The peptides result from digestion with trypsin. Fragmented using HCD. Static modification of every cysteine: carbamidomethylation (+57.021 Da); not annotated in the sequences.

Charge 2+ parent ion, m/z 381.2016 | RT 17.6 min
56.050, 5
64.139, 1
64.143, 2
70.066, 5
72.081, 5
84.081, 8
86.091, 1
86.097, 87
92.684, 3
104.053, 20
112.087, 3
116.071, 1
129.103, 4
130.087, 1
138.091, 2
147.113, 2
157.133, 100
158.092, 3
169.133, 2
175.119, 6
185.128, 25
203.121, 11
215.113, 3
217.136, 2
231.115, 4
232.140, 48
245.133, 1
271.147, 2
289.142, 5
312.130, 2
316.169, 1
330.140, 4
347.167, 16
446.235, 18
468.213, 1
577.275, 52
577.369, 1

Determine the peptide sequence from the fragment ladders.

The 2+ precursor at m/z 381.2016 corresponds to a neutral mass of 760.389 Da.

y series read C-terminus first; origin at water plus a proton (19.018):
y1 175.119: +156.101 = R
y2 232.140: +57.021 = G
y3 347.167: +115.027 = a mass that would fit D
y4 446.235: +99.068 = V
y5 577.275: +131.040 = M
Final y -> MH+: 184.12 = maybe A + L/I; order not shown

Series: b; read from: N-terminus; start: a proton (1.007):
b2 185.128: +184.121 = maybe A + L/I; order not shown
b3 316.169: +131.041 = M

Partial sequence: {184.121}MV{115.027}GR.

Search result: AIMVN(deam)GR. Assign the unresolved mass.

184.121: AI, 184.121 by calculation
115.027: N(deam), 115.027 by calculation
Total: 760.390 Da calculated, 760.389 Da from the precursor.

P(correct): 0.99
Peak assignments: 72.081 (imm. V); 86.097 (imm. L/I); 104.053 (imm. M); 112.087 (imm. R-NH3); 157.133 (a2); 158.092 (y1-NH3); 175.119 (y1); 185.128 (b2); 203.121 (int(MV-CO)); 215.113 (y2-NH3); 217.136 (int(IM-CO)); 231.115 (int(MV)); 232.140 (y2); 245.133 (int(IM)); 289.142 (y5^2+); 316.169 (b3); 330.140 (y3-NH3); 347.167 (y3); 446.235 (y4); 577.275 (y5)